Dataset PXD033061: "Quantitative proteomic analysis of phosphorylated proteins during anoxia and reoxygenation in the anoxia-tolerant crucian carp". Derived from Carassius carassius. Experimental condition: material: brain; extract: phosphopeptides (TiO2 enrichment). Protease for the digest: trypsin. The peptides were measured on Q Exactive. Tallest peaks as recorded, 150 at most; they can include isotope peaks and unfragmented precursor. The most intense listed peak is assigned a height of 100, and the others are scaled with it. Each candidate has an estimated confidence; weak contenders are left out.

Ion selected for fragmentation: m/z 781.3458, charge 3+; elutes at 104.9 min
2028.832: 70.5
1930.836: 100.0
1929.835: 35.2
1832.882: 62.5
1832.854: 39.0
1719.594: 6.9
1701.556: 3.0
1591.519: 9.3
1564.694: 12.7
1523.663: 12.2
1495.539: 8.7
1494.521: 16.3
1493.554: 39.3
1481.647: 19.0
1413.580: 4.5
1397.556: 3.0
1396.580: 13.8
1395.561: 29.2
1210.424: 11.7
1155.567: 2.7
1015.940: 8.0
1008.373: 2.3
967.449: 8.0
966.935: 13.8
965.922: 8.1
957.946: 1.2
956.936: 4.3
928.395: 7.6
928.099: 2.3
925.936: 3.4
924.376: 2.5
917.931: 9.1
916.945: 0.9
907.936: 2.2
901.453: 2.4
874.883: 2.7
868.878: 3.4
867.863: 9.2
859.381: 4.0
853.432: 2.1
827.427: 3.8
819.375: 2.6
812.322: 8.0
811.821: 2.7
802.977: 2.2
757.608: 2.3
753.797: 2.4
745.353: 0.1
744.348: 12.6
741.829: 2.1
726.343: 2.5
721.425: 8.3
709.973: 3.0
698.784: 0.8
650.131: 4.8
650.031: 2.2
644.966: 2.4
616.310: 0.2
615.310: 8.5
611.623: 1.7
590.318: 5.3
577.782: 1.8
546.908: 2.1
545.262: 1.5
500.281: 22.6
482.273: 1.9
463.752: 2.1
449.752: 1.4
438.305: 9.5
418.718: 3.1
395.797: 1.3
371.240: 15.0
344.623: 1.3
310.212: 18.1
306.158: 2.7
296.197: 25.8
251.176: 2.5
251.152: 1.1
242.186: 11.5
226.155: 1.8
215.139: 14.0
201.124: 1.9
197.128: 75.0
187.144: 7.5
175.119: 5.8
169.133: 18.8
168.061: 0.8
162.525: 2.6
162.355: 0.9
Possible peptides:
1. ITVPVIKPADS[+79.9663]DS[+79.9663]DEDEPVR, 99%
Molecular formula: C93H154N24O42P2
Calculated mass: 2341.0128 Da
Mass error: +1.2 ppm
Backbone bonds with an ion: 10 of 19
Measured neutral mass: 2341.016 Da
Order not fixed by the main ion series: I1-T2, P4-I6, P8-S13, P18-V19
Fragment annotation: y1 = 175.119 | a2 = 187.144 | b2-H2O = 197.128 | internal-TV = 201.124 | b2 = 215.139 | internal-KP = 226.155 | internal-IK = 242.186 | b3-H2O = 296.197 | internal-PVI = 310.212 | y3 = 371.240 | internal-PVIK = 438.305 | y4-H2O = 482.273 | y4 = 500.281 | y5 = 615.310 | y5 13C = 616.310 | y6-H2O = 726.343 | y6 = 744.348 | y6 13C = 745.353 | y7 = 859.381 | y15-H3PO4^2+ = 867.863 | y8-H3PO4 = 928.395 | y17-H3PO4^2+ = 965.922 | y8-H2O = 1008.373 | y10-H3PO4 = 1210.424 | y13-H3PO4 = 1493.554 | y13 = 1591.519 | y14 = 1719.594 | y17-H3PO4 = 1930.836 | y17 = 2028.832